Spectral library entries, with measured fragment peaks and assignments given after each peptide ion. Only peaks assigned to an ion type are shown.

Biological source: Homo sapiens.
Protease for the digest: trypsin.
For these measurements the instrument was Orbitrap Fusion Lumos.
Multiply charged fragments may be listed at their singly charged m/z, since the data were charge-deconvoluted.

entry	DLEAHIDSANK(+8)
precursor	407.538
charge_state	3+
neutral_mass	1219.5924
# m/z	intensity	ion
110.071	10	Imm-H
137.117	23	y1-H2O
155.127	11	y1
181.109	2	internal AH-CO
201.124	100	a2
209.104	9	internal AH
215.139	2	internal LE-CO
223.156	2	internal HI-CO
229.119	8	b2
243.134	1	internal LE
251.151	2	internal HI
252.144	3	y2-NH3
269.169	9	y2
320.136	13	internal EAH-H2O
322.188	2	internal AHI
338.147	16	internal EAH
340.207	2	y3
366.178	2	internal HID
427.240	11	y4
432.226	21	y8++
451.229	4	internal LEAH
542.267	23	y5
548.248	7	b5-H2O
566.258	5	b5
655.351	30	y6
792.411	46	y7
974.480	43	y9-H2O
992.491	27	y9
1105.575	3	y10
END
Estimated confidence: almost certain, 99%

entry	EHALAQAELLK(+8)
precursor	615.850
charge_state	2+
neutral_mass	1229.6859
# m/z	intensity	ion
110.071	6	Imm-H
137.116	7	y1-H2O
155.127	12	y1
185.127	5	internal AL
239.114	5	a2
243.134	3	internal EL
249.098	31	b2-H2O
267.109	54	b2
268.211	10	y2
320.135	21	b3-H2O
338.146	31	b3
381.295	7	y3
433.219	7	b4-H2O
451.231	5	b4
504.258	7	b5-H2O
581.375	8	y5
632.318	5	b6-H2O
650.326	4	b6
691.418	3	y6-H2O
709.434	16	y6
780.471	54	y7
832.398	8	b8-H2O
850.405	13	b8
893.555	46	y8
945.480	5	b9-H2O
946.469	3	b9-NH3
963.490	10	b9
964.593	100	y9
1076.570	2	b10
1101.652	26	y10
END
Estimated confidence: almost certain, 99%

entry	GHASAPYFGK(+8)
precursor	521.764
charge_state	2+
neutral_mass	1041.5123
# m/z	intensity	ion
110.072	3	Imm-H
120.081	5	Imm-F
136.076	4	Imm-Y
137.117	10	y1-H2O
155.127	8	y1
167.093	12	a2
194.138	3	y2-H2O
195.088	49	b2
212.149	15	y2
266.125	17	b3
353.157	2	b4
359.217	10	y3
406.184	5	b5-H2O
424.194	6	b5
619.334	25	y5
684.310	7	b7
690.369	8	y6
777.402	25	y7
848.439	67	y8
985.498	10	y9
1042.524	100	prec
END
Estimated confidence: almost certain, 99%

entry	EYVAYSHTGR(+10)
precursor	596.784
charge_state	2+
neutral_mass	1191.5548
# m/z	intensity	ion
110.071	2	Imm-H
136.076	8	Imm-Y
143.118	1	internal VA-CO
171.113	1	internal VA
185.127	3	y1
235.144	5	internal YV-CO
242.149	3	y2
263.139	7	internal YV
265.118	35	a2
275.103	5	b2-H2O
293.113	35	b2
343.196	6	y3
365.680	9	y6++
374.171	19	b3-H2O
392.183	12	b3
441.729	2	y8-H2O++
445.209	6	b4-H2O
463.219	5	b4
480.256	9	y4
567.289	37	y5
730.352	53	y6
801.389	100	y7
900.458	62	y8
1063.519	7	y9
END
Estimated confidence: almost certain, 99%